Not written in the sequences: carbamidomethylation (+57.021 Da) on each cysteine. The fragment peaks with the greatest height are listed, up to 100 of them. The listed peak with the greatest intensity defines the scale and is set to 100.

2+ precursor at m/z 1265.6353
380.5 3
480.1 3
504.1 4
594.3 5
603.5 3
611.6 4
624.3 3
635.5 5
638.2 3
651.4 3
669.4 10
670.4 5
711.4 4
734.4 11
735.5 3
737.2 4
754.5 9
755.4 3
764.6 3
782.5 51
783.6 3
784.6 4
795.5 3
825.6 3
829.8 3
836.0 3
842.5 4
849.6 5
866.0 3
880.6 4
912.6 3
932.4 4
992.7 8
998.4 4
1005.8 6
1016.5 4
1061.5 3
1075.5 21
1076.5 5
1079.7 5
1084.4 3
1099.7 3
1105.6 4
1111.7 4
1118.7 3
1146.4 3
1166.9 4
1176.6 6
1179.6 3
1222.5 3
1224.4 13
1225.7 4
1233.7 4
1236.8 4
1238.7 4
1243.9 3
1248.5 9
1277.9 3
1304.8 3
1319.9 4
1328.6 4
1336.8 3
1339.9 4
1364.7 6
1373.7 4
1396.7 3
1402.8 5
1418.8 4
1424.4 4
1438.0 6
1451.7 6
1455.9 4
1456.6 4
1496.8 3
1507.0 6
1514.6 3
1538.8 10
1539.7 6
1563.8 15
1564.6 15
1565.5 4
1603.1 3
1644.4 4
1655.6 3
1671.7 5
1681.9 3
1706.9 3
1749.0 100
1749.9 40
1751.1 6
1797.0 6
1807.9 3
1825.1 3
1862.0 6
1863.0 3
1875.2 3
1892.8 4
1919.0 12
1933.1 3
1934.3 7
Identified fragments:
603.5 → y5
734.4 → y6 +M
849.6 → y7 +D
1075.5 → y9 +PE
1176.6 → y10 +T
1364.7 → y12 +ST
1451.7 → y13 +S
1538.8 → y14 +S
1749.0 → y16 +PI
1862.0 → y17 +I
1919.0 → y18 +G
669.4 → b6
782.5 → b7 +I
992.7 → b9 +PI
1079.7 → b10 +S
1166.9 → b11 +S
1455.9 → b14 +STT
1681.9 → b16 +PE
1797.0 → b17 +D
594.3 → b5-H2O
651.4 → b6-H2O
764.6 → b7-H2O
1336.8 → b13-H2O
754.5 → a7
670.4 → b6 M+1
735.5 → y6 M+1
783.6 → b7 M+1
1076.5 → y9 M+1
1539.7 → y14 M+1
1749.9 → y16 M+1
1863.0 → y17 M+1
Match: IHLFTGIPISSSTTPEDMAEDLR
Match confidence: very high, 99%
Chemical formula: C110H176N28O38S | Cleavages seen: 11 of 22 | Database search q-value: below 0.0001 | From protein: Chorismate-utilising enzyme C-terminal domain-containing protein (L860_00900, A0A9X5LVA3) | Order not fixed by the main ion series: I1-T5, P8-I9, S12-T13, P15-E16, A19-R23

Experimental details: Source species: Cutibacterium granulosum DSM 20700. Proteolysis: trypsin. The fragmentation method was CID, and the measurements were made on Orbitrap Fusion Lumos. Expect fragment mass errors of up to 0.5 m/z.